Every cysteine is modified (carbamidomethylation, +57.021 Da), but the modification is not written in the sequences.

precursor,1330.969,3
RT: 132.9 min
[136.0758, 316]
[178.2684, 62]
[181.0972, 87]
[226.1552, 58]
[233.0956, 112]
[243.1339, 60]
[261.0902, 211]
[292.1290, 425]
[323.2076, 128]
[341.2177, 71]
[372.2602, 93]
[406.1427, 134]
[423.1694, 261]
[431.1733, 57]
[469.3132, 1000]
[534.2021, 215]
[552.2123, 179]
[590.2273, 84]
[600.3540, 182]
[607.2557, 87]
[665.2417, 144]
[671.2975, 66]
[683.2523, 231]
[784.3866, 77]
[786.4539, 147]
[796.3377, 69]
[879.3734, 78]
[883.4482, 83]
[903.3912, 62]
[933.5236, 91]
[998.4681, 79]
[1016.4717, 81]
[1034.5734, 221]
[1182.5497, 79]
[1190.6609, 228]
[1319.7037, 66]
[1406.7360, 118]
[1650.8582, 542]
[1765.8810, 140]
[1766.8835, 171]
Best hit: EMYQMITMGGNAELELVDSLDPFSEGVTFSVMPPKK
Match confidence: 90%
Next best: nothing close
Cleavages seen: 15 of 35; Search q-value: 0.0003; From protein: Structural maintenance of chromosomes protein 4 (SMC4, Q12267); Organism: Saccharomyces cerevisiae; Order taken from the database: E1-M2, Y3-Q4, T7-L20, P22-F23, G26-V27, S30-V31, P34-K36
Assignments:
136.0758 → Y immonium
226.1552 → int. PK
233.0956 → a2+
243.1339 → int. EL
261.0902 → b2+
292.1290 → int. YQ
323.2076 → int. PPK
372.2602 → y3+
406.1427 → b3-H2O+
423.1694 → int. MYQ
469.3132 → y4+
534.2021 → b4-H2O+
552.2123 → b4+
600.3540 → y5+
665.2417 → b5-H2O+
683.2523 → b5+
786.4539 → y7+
796.3377 → b6+
879.3734 → b7-H2O+
883.4482 → y16++
933.5236 → y8+
1034.5734 → y9+
1190.6609 → y11+
1319.7037 → y12+
1406.7360 → y13+
1650.8582 → y15+
1765.8810 → y16+
1766.8835 → y16+ iso1

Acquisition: Sample organism: Saccharomyces cerevisiae. Conditions of this sample: material: recombinant full-length Sgo1 with condensin holo-complex; treatment: BS3 crosslinking; extract: gel band, GluC then trypsin digest. The protease here was trypsin. Data acquired on Orbitrap Fusion Lumos.